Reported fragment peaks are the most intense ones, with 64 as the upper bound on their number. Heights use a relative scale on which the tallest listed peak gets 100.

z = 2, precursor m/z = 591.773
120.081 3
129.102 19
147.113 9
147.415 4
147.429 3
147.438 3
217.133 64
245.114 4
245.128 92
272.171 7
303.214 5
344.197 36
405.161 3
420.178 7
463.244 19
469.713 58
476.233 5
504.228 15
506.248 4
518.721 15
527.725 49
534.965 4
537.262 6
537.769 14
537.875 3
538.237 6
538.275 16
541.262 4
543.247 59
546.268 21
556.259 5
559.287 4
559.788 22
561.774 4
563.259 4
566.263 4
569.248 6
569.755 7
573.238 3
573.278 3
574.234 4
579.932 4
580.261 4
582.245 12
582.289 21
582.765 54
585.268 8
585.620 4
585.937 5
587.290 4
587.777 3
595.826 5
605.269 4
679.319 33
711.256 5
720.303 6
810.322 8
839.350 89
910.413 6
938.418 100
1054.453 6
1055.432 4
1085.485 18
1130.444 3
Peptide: PFVC[+57.0215]SEC[+57.0215]RK
ID confidence: 99%
Formula: C49H79N15O15S2
Calculated mass: 1181.5321 Da
Stretches of unproven order: S5-E6
What each peak is:
120.081 3 immonium F
129.102 19 y1-H2O
147.113 9 y1
147.415 4 n/a
147.429 3 n/a
147.438 3 n/a
217.133 64 a2
245.114 4 n/a
245.128 92 b2
272.171 7 n/a
303.214 5 y2
344.197 36 b3
405.161 3 n/a
420.178 7 y6++
463.244 19 y3
469.713 58 y7++
476.233 5 a4
504.228 15 b4
506.248 4 n/a
518.721 15 b8++
527.725 49 n/a
534.965 4 n/a
537.262 6 n/a
537.769 14 n/a
537.875 3 n/a
538.237 6 n/a
538.275 16 n/a
541.262 4 n/a
543.247 59 y8++
546.268 21 n/a
556.259 5 n/a
559.287 4 n/a
559.788 22 n/a
561.774 4 n/a
563.259 4 n/a
566.263 4 n/a
569.248 6 n/a
569.755 7 n/a
573.238 3 n/a
573.278 3 n/a
574.234 4 n/a
579.932 4 n/a
580.261 4 n/a
582.245 12 n/a
582.289 21 n/a
582.765 54 precursor-H2O++
585.268 8 n/a
585.620 4 n/a
585.937 5 n/a
587.290 4 n/a
587.777 3 n/a
595.826 5 n/a
605.269 4 n/a
679.319 33 y5
711.256 5 n/a
720.303 6 b6
810.322 8 n/a
839.350 89 y6
910.413 6 n/a
938.418 100 y7
1054.453 6 n/a
1055.432 4 n/a
1085.485 18 y8
1130.444 3 n/a

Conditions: Conditions of this sample: run type: standard. Fragmentation: HCD. Source: synthetic peptides.